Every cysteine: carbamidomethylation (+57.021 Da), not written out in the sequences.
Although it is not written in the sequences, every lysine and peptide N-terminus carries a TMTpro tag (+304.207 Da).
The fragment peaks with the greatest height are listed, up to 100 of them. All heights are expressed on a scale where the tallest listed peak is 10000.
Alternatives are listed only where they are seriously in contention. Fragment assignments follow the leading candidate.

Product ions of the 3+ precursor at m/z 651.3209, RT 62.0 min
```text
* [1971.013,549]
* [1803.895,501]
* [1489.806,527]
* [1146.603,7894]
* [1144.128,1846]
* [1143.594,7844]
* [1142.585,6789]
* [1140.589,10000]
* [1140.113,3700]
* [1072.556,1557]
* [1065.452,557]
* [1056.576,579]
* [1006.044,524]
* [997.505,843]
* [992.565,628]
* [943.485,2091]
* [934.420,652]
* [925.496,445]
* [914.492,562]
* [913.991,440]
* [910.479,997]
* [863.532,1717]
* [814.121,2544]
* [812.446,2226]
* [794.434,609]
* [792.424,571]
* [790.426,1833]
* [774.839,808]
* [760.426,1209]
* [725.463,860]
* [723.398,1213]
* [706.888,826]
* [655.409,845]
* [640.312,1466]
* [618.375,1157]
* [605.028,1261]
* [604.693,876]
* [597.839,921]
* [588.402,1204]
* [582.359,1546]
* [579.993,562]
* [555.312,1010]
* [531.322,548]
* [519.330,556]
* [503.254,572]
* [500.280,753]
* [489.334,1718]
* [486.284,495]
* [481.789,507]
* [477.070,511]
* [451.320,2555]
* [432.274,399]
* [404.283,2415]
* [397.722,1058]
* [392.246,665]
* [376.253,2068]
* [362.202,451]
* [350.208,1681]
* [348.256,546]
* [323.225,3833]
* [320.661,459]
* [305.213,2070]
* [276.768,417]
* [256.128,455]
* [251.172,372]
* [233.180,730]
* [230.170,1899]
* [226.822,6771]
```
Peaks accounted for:
m/z 503.254: y4
m/z 640.312: y5
m/z 320.661: y5++
m/z 934.420: y7
m/z 1065.452: y8
m/z 774.839: y13++
m/z 404.283: b1
m/z 655.409: b4
m/z 305.213: tag ion
Potential peptides:
1. VPPGMTMMYHAQER	probable, 90%
Molecular formula: C78[13C]7H135N21[15N]2O23S3
Monoisotopic mass: 1950.9439 Da
Backbone bonds with an ion: 6 of 13
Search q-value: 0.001
Neutral mass: 1950.941 Da
Order not fixed by the main ion series: P2-G4, M5-T6, M8-Y9, A11-R14
Probably co-isolated: SYVSAMIAR, 2+, precursor 651.36. Ions: b2 555.312, b5 812.446, y8 910.479, b6 943.485, b7 1056.576

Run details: Proteins were digested with trypsin. The mass spectrometer used for acquisition was Orbitrap Fusion Lumos.